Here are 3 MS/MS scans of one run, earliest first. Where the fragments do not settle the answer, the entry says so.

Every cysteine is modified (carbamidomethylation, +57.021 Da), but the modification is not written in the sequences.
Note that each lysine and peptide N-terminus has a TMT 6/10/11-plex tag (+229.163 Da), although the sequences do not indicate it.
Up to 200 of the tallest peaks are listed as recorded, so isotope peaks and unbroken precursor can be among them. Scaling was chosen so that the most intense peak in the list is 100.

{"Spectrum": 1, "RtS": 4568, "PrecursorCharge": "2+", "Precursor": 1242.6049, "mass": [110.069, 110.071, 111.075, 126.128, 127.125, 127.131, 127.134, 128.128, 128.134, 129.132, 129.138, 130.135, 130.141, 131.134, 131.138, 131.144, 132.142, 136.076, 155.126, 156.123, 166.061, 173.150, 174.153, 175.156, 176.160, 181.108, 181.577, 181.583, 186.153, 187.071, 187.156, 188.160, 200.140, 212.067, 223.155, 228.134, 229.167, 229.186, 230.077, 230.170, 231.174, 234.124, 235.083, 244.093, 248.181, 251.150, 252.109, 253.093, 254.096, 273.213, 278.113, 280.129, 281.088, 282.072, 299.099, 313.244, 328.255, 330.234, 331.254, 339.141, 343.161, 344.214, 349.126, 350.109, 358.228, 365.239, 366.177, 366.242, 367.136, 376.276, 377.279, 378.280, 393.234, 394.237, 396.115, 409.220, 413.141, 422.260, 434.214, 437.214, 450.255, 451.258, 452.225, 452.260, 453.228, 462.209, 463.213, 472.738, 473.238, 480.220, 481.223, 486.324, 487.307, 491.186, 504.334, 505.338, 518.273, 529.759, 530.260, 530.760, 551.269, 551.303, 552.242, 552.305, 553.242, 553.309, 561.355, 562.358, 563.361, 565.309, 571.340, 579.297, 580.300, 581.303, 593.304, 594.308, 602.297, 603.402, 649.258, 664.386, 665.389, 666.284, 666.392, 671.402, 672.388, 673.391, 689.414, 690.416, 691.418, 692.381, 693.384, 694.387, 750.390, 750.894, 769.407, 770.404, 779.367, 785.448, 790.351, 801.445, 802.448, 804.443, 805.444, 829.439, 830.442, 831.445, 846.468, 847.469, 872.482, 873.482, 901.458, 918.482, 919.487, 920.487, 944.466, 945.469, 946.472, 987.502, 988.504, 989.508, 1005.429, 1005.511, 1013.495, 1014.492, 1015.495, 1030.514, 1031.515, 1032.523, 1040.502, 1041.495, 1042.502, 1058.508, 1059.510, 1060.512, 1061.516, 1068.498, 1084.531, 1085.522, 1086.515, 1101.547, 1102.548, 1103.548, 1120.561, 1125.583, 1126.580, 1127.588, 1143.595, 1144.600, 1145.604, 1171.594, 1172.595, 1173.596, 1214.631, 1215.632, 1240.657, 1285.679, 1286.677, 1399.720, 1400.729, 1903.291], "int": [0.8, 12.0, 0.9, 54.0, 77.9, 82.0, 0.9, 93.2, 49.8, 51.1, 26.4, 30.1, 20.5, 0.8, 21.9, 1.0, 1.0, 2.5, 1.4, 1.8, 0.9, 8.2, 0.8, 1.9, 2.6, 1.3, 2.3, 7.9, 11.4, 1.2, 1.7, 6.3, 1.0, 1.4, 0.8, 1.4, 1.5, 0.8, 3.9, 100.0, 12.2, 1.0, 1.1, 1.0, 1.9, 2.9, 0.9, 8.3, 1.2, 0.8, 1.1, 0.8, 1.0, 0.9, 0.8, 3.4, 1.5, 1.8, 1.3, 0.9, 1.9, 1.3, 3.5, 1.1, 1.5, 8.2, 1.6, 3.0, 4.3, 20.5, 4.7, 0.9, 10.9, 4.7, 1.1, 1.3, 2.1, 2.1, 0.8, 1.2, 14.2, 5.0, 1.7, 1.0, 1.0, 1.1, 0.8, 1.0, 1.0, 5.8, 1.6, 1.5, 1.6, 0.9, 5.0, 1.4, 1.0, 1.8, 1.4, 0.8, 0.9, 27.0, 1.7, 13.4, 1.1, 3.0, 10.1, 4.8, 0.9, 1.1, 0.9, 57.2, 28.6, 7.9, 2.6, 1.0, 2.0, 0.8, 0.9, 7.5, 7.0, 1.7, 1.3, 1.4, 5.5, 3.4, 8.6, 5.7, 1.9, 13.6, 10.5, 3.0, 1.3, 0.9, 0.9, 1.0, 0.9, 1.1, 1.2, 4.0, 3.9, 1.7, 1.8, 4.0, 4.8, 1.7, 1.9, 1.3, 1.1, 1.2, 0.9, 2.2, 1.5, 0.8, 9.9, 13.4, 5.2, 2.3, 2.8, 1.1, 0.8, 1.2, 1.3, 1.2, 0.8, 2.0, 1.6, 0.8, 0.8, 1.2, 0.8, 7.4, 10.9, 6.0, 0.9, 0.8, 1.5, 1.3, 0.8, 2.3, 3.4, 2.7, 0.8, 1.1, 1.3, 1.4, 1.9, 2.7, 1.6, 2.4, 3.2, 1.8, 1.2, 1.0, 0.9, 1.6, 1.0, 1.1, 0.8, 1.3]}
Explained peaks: y1 (376.276), y2 (504.334), y3 (561.355), y4 (689.414), y5 (804.443), y6 (918.482), b1 (393.234), b2 (450.255), b3 (579.297), b4 (692.381), b5 (829.439), b6 (944.466), b7 (1058.508), b8 (1171.594), y2-H2O (486.324), y2-NH3 (487.307), y4-H2O (671.402), y4-NH3 (672.388), y6-NH3 (901.458), y7-H3PO4 (987.502), y8-H3PO4 (1101.547), y9-H3PO4 (1214.631), b7-H2O (1040.502), a1 (365.239), a2 (422.260), a3 (551.303), a4 (664.386), a5 (801.445), a7 (1030.514), a8 (1143.595), int. GE (187.071), int. NL-CO (200.140), int. IH-CO (223.155), int. NL (228.134), int. DN (230.077), int. DQ (244.093), int. IH (251.150), int. HD (253.093), int. DNL (343.161), int. IHD (366.177), int. HDN (367.136), int. GEIH (437.214), int. IHDN (480.220), immonium H (110.071), immonium Y (136.076), cleaved tag (230.170), reporter (126.128), reporter (127.125), reporter (127.131), reporter (127.134), reporter (128.128), reporter (128.134), reporter (129.132), reporter (129.138), reporter (130.135), reporter (130.141), reporter (131.134), reporter (131.138), reporter (131.144), immonium H M+1 (111.075), reporter M+1 (132.142), cleaved tag M+1 (231.174), int. HD M+1 (254.096), a1 M+1 (366.242), y1 M+1 (377.279), y1 M+2 (378.280), b1 M+1 (394.237), b2 M+1 (451.258), b2 M+2 (452.260), int. IHDN M+1 (481.223), y2 M+1 (505.338), a3 M+1 (552.305), a3 M+2 (553.309), y3 M+1 (562.358), y3 M+2 (563.361), b3 M+1 (580.300), b3 M+2 (581.303), a4 M+1 (665.389), a4 M+2 (666.392), y4-NH3 M+1 (673.391), y4 M+1 (690.416), y4 M+2 (691.418), b4 M+1 (693.384), b4 M+2 (694.387), a5 M+1 (802.448), y5 M+1 (805.444), b5 M+1 (830.442), b5 M+2 (831.445), y6 M+1 (919.487), y6 M+2 (920.487), b6 M+1 (945.469), b6 M+2 (946.472), y7-H3PO4 M+1 (988.504), y7-H3PO4 M+2 (989.508), a7 M+1 (1031.515), a7 M+2 (1032.523), b7 M+1 (1059.510), b7 M+2 (1060.512), b7 M+3 (1061.516), y8-H3PO4 M+1 (1102.548), y8-H3PO4 M+2 (1103.548), a8 M+1 (1144.600), a8 M+2 (1145.604), b8 M+1 (1172.595), b8 M+2 (1173.596), y9-H3PO4 M+1 (1215.632)
Sequence: YGEIHDNLLNS[+79.9663]NDQGQK selected as M+1 (confident, 99%)
Monoisotopic mass: 2482.1895 Da
Species: Plasmodium falciparum
Stretches of unproven order: L9-S11

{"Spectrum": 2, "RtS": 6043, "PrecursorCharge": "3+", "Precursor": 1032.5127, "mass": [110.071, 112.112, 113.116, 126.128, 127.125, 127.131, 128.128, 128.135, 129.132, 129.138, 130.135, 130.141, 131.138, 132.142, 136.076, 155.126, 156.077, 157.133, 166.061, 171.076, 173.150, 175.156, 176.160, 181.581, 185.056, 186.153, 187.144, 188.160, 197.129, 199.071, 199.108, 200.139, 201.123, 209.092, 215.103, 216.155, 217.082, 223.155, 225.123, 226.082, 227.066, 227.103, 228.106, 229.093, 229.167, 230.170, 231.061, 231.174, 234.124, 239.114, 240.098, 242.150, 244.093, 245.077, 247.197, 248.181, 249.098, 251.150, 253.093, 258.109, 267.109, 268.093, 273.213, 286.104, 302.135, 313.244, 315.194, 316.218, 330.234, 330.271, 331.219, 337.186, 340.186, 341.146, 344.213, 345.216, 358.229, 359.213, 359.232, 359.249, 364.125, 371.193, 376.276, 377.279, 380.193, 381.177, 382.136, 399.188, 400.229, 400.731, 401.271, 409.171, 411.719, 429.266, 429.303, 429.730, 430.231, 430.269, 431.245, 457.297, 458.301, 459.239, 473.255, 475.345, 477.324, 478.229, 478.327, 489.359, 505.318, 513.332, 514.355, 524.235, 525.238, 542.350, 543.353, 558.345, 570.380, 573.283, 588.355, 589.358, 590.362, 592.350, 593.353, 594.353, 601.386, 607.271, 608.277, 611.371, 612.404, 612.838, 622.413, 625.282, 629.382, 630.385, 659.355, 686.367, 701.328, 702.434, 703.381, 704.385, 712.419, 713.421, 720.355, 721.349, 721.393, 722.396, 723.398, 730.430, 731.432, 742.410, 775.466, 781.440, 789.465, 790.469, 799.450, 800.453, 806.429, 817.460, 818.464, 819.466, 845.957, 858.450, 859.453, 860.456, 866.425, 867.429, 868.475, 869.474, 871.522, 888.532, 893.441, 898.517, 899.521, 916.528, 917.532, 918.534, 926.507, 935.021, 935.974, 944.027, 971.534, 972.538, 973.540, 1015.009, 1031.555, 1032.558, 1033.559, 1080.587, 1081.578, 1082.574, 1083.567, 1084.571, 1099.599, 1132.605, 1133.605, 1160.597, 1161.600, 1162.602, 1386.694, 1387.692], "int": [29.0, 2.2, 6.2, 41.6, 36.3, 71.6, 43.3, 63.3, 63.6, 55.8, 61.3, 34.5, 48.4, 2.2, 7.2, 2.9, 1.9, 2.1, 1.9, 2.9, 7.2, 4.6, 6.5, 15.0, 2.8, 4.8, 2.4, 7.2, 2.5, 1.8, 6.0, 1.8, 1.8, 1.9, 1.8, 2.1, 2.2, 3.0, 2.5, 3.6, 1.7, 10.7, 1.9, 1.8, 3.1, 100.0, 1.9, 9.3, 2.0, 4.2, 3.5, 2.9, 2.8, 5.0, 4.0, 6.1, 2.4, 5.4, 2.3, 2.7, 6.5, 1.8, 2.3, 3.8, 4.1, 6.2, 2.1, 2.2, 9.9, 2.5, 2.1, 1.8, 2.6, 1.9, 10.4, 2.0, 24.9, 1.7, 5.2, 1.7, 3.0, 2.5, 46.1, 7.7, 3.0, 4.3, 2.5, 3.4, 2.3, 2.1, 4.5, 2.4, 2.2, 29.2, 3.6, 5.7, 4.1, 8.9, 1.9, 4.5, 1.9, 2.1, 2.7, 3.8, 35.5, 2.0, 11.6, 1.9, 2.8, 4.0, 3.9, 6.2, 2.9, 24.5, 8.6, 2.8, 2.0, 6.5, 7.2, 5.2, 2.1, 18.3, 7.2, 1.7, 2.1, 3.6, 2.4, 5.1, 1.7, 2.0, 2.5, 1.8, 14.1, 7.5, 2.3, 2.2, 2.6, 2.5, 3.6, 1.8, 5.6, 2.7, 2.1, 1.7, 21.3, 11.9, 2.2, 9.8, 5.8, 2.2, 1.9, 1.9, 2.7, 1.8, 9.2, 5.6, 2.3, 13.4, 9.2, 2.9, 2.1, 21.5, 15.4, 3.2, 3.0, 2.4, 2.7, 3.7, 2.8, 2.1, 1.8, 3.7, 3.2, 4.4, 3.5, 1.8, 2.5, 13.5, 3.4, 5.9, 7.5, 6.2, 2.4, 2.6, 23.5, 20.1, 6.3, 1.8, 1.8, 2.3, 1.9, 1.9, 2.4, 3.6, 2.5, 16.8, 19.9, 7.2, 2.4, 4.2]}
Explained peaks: y1 (376.276), y2 (477.324), y3 (592.350), y4 (721.393), y5 (858.450), y5++ (429.730), y6 (971.534), y7 (1099.599), b1 (358.229), b2 (429.266), b3 (542.350), b4 (629.382), b5 (730.430), b6 (817.460), b7 (916.528), b9 (1160.597), b11 (1386.694), y1-NH3 (359.249), y4-H2O (703.381), y7-NH3 (1082.574), b4-H2O (611.371), b5-H2O (712.419), b6-H2O (799.450), b7-H2O (898.517), a1 (330.234), a2 (401.271), a3 (514.355), a4 (601.386), a5 (702.434), a6 (789.465), a7 (888.532), a9 (1132.605), int. DT-H2O (199.071), int. EP-CO (199.108), int. LS (201.123), int. EP-H2O (209.092), int. VD (215.103), int. DT (217.082), int. LH-CO (223.155), int. DE-H2O (227.066), int. EP (227.103), int. HE-CO (239.114), int. LQ (242.150), int. DE (245.077), int. HE-H2O (249.098), int. LH (251.150), int. HE (267.109), int. SVD (302.135), int. PEL (340.186), int. HED-H2O (364.125), int. LHE (380.193), int. HED (382.136), immonium H (110.071), cleaved tag (230.170), reporter (126.128), reporter (127.125), reporter (127.131), reporter (128.128), reporter (128.135), reporter (129.132), reporter (129.138), reporter (130.135), reporter (130.141), reporter (131.138), reporter M+1 (132.142), int. EP M+1 (228.106), cleaved tag M+1 (231.174), b1 M+1 (359.232), y1 M+1 (377.279), y5++ M+1 (430.231), y2 M+1 (478.327), b3 M+1 (543.353), y3 M+1 (593.353), y3 M+2 (594.353), b4 M+1 (630.385), y4-H2O M+1 (704.385), b5-H2O M+1 (713.421), y4 M+1 (722.396), y4 M+2 (723.398), b5 M+1 (731.432), a6 M+1 (790.469), b6-H2O M+1 (800.453), b6 M+1 (818.464), b6 M+2 (819.466), y5 M+1 (859.453), y5 M+2 (860.456), b7-H2O M+1 (899.521), b7 M+1 (917.532), b7 M+2 (918.534), y6 M+1 (972.538), y6 M+2 (973.540), a9 M+1 (1133.605), b9 M+1 (1161.600), b9 M+2 (1162.602), b11 M+1 (1387.692)
Sequence: QALSTSVDEPELS[+79.9663]DTLQLHEDTK selected as M+1 (tentative, 60%) or QALSTSVDEPELSDT[+79.9663]LQLHEDTK selected as M+1 (doubtful, 35%)
The peaks do not settle the modification site.
Species: Plasmodium falciparum

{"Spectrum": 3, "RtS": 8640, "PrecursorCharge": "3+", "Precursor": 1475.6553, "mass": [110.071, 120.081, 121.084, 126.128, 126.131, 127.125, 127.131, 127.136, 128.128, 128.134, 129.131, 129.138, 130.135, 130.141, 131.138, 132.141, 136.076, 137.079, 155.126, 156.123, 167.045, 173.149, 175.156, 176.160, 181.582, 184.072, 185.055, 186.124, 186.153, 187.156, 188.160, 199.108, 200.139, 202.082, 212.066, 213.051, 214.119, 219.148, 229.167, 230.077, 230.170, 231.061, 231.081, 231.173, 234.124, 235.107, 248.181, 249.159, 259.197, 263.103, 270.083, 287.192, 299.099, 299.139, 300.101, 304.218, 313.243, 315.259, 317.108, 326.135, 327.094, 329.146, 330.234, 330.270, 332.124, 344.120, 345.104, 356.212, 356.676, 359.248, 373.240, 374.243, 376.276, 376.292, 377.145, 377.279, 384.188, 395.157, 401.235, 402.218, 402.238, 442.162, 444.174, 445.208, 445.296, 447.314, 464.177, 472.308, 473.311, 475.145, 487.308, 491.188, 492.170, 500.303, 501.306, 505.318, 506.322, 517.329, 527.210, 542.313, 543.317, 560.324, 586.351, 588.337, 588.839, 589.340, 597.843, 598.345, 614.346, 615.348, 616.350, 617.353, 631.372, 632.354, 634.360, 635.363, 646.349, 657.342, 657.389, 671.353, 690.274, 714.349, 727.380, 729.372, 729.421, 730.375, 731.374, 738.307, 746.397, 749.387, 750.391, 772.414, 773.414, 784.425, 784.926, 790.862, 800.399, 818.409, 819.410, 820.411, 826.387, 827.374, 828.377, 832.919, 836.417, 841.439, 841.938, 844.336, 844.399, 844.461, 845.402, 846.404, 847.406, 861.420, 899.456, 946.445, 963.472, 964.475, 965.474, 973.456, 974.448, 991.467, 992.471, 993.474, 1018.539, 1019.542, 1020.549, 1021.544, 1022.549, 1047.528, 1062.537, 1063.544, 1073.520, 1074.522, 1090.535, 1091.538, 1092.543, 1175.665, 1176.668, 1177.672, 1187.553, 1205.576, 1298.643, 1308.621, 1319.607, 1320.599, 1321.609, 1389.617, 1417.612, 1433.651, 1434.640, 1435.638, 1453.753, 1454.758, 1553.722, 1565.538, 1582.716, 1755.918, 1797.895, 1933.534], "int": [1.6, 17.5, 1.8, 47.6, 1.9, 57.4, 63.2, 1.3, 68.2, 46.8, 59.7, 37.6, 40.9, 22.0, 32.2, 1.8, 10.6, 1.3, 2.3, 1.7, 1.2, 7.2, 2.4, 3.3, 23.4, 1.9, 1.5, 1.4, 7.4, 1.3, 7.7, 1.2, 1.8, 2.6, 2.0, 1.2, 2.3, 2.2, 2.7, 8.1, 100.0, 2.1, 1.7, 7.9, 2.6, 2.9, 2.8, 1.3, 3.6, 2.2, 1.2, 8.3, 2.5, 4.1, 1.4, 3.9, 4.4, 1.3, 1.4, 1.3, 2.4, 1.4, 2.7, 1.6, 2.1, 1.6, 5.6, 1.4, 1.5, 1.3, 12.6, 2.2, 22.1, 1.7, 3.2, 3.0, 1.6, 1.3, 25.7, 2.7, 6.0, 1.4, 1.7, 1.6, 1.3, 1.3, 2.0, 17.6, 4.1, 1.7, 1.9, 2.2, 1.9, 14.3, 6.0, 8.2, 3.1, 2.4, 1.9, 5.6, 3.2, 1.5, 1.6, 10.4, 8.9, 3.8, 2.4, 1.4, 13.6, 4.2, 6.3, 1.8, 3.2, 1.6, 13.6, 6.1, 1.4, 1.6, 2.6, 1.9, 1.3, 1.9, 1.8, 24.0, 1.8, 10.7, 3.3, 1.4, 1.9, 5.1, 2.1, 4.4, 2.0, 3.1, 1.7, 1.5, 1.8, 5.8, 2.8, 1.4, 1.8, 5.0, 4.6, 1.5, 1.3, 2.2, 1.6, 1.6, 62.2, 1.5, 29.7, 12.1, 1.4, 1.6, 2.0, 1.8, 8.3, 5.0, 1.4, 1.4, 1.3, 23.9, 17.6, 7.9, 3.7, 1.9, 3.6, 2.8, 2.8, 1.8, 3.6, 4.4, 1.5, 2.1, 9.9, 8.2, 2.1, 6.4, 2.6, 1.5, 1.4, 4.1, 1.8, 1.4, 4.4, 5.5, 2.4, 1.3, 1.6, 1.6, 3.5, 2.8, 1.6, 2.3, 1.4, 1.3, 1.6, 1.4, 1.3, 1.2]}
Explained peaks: y1 (376.276), y2 (505.318), y3 (634.360), y4 (749.387), y9++ (832.919), b1 (287.192), b2 (401.235), b3 (500.303), b4 (614.346), b5 (729.372), b6 (844.399), b7 (991.467), b8 (1090.535), b10 (1319.607), b11 (1433.651), y1-NH3 (359.248), y2-H2O (487.308), y3-H2O (616.350), y4-H2O (731.374), y5-H3PO4 (818.409), y6-H3PO4 (1175.665), y6-H3PO4++ (588.337), y8-H3PO4 (1453.753), y8-H3PO4++ (727.380), y10-H3PO4++ (841.439), b6-H2O (826.387), b6-NH3 (827.374), b7-H2O (973.456), b7-NH3 (974.448), b9-NH3 (1187.553), a1 (259.197), a2 (373.240), a3 (472.308), a4 (586.351), a7 (963.472), a8 (1062.537), int. NV-CO (186.124), int. ND-CO (202.082), int. NV (214.119), int. ND (230.077), int. DD (231.061), int. DF-CO (235.107), int. DF (263.103), int. VND (329.146), int. NDN (344.120), int. NDD (345.104), int. DNF (377.145), int. YYD (442.162), int. VNDD (444.174), int. NDNF (491.188), int. NDDF (492.170), immonium F (120.081), immonium Y (136.076), cleaved tag (230.170), reporter (126.128), reporter (126.131), reporter (127.125), reporter (127.131), reporter (127.136), reporter (128.128), reporter (128.134), reporter (129.131), reporter (129.138), reporter (130.135), reporter (130.141), reporter (131.138), immonium F M+1 (121.084), reporter M+1 (132.141), immonium Y M+1 (137.079), int. ND M+1 (231.081), cleaved tag M+1 (231.173), a2 M+1 (374.243), y1 M+1 (377.279), b2 M+1 (402.238), a3 M+1 (473.311), b3 M+1 (501.306), y2 M+1 (506.322), y6-H3PO4++ M+1 (588.839), y6-H3PO4++ M+2 (589.340), b4 M+1 (615.348), y3-H2O M+1 (617.353), y3 M+1 (635.363), b5 M+1 (730.375), y4 M+1 (750.391), y5-H3PO4 M+1 (819.410), y5-H3PO4 M+2 (820.411), b6-NH3 M+1 (828.377), y10-H3PO4++ M+1 (841.938), b6 M+1 (845.402), b6 M+2 (846.404), b6 M+3 (847.406), a7 M+1 (964.475), a7 M+2 (965.474), b7 M+1 (992.471), b7 M+2 (993.474), a8 M+1 (1063.544), b8 M+1 (1091.538), b8 M+2 (1092.543), y6-H3PO4 M+1 (1176.668), y6-H3PO4 M+2 (1177.672), y8-H3PO4 M+1 (1454.758)
Sequence: GNVNDDFVNDNFIYYDS[+79.9663]NIDDIYDKS[+79.9663]DEEK selected as M+2 (tentative, 40%) or GNVNDDFVNDNFIY[+79.9663]YDSNIDDIYDKS[+79.9663]DEEK selected as M+2 (doubtful, 30%) or GNVNDDFVNDNFIYY[+79.9663]DSNIDDIYDKS[+79.9663]DEEK selected as M+2 (doubtful, 30%)
The peaks do not settle the modification site.
Species: Plasmodium falciparum

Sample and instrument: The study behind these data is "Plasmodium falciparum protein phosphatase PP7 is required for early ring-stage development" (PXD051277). Origin (species): Plasmodium falciparum 3D7. The sample: strain: 3D7 DiCre PP7-HA:loxP; material: schizonts (saponin-lysed parasite pellet); medium: RPMI 1640 with Albumax II in human erythrocytes; extract: SMOAC phosphopeptide enrichment, basic reversed-phase fractionation; tmt channels: vehicle (DMSO) vs rapamycin-induced PP7 disruption, 5 each; fraction: fraction 4. Protein digestion was performed with trypsin. These are HCD spectra acquired on Orbitrap Eclipse.